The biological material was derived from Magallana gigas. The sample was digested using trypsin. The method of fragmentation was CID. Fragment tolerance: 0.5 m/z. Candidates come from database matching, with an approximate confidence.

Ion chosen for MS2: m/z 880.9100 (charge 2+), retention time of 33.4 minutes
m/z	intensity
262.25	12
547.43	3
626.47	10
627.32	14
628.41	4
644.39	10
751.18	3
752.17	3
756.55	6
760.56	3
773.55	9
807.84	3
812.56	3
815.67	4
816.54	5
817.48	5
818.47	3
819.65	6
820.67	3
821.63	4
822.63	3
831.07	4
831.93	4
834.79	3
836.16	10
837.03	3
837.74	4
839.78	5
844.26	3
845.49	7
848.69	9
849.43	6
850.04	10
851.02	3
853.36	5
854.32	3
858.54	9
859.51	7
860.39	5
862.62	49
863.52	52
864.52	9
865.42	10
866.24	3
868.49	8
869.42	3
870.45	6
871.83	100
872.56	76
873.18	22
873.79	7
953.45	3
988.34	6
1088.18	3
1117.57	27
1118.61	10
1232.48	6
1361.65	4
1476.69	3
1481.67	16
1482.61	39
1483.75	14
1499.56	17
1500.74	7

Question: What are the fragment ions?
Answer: [(262.25, "y2"), (547.43, "y5"), (760.56, "y7"), (1117.57, "y10"), (1361.65, "y12"), (1476.69, "y13"), (644.39, "b5"), (773.55, "b6"), (1499.56, "b13"), (626.47, "b5-H2O"), (627.32, "b5-NH3"), (756.55, "b6-NH3"), (870.45, "b7-H2O"), (1481.67, "b13-H2O"), (1482.61, "b13-NH3"), (871.83, "prec-H2O^2"), (1118.61, "y10 iso1"), (1483.75, "b13-NH3 iso1"), (1500.74, "b13 iso1")]

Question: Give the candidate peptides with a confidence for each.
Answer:
* QRDEDEDINVAVDSR (prob. 99%)